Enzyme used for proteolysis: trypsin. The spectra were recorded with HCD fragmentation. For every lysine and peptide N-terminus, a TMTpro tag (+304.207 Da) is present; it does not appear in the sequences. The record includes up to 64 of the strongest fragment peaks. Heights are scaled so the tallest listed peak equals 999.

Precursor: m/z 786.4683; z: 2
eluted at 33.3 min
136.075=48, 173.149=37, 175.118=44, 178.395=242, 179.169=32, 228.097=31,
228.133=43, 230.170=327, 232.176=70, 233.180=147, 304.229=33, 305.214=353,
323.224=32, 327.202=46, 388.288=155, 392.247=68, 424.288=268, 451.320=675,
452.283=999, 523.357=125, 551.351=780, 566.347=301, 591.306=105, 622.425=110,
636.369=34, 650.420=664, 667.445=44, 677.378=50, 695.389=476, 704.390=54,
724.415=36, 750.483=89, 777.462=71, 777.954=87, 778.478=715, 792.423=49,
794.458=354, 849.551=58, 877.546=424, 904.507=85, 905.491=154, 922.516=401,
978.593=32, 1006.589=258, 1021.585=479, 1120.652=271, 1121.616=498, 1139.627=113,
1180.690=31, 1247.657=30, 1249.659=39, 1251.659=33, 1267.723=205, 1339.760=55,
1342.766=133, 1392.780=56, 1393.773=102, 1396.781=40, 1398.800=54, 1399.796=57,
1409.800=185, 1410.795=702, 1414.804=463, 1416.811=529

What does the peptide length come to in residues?
8 residues in total.

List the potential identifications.
FVVQVEDK (confidence 99%)

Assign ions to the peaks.
228.133 VQ internal
305.214 cleaved tag
327.202 VVQ internal
424.288 a1
451.320 y1
452.283 b1
523.357 a2
551.351 b2
566.347 y2
622.425 a3
650.420 b3
677.378 y3-H2O
695.389 y3
750.483 a4
777.462 precursor-H2O++
777.954 precursor-NH3++
778.478 b4
794.458 y4
849.551 a5
877.546 b5
904.507 y5-H2O
905.491 y5-NH3
922.516 y5
978.593 a6
1006.589 b6
1021.585 y6
1120.652 y7
1121.616 b7